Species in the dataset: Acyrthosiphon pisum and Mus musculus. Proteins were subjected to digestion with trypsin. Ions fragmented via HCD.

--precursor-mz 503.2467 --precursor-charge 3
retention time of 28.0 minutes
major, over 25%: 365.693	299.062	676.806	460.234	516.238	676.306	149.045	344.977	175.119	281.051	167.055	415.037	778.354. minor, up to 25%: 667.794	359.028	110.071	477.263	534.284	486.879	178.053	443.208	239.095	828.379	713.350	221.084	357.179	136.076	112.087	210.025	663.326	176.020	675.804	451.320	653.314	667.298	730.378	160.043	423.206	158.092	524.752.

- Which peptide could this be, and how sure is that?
  [+304.2071]-GDGEDNRPGMR
Assignment confidence: 0.99

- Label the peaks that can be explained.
  imm R-17 (112.087), y1-17 (158.092), y1 (175.119), y6-17^2 (357.179), y6^2 (365.693), y7^2 (423.206), y4-17 (443.208), y4 (460.234), b2 (477.263), y9^2 (516.238), b7^2 (524.752), b3 (534.284), b4 (663.326), y6-17 (713.350), y6 (730.378), b5 (778.354), y7-17 (828.379)

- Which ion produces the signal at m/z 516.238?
  The ion y9^2 accounts for m/z 516.238: the last 9 residues (GEDNRPGMR), charge 2+.

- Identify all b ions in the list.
  b2, b3, b4, b5 and b7.